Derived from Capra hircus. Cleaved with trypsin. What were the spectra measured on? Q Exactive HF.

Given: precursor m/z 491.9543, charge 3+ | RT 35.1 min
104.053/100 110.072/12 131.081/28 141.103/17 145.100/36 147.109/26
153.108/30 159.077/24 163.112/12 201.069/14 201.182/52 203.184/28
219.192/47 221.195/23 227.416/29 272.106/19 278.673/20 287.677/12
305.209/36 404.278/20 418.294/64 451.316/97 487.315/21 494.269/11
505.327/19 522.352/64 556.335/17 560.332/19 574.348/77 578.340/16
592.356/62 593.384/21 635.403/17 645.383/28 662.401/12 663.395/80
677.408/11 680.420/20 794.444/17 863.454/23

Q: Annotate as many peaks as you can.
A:
* 104.053 = immonium M
* 451.316 = y1+
* 663.395 = b4+
* 574.348 = b3-H2O+
* 522.352 = y2+
* 418.294 = b1+
* 592.356 = b3+
* 305.209 = whole tag
* 645.383 = b4-H2O+
* 131.081 = internal SA-CO
* 159.077 = internal SA
* 863.454 = b6-H2O+
* 487.315 = b2-H2O+
* 593.384 = y3+
* 680.420 = y4+
* 505.327 = b2+
* 635.403 = a4+

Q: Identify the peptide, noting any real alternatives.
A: [iTRAQ8plex]-LSSAMSAAK[iTRAQ8plex]
Confidence in the match: very strong

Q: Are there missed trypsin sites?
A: The peptide contains none.

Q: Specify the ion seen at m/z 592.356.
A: m/z 592.356 = b3+; the first 3 residues (LSS), charge 1+.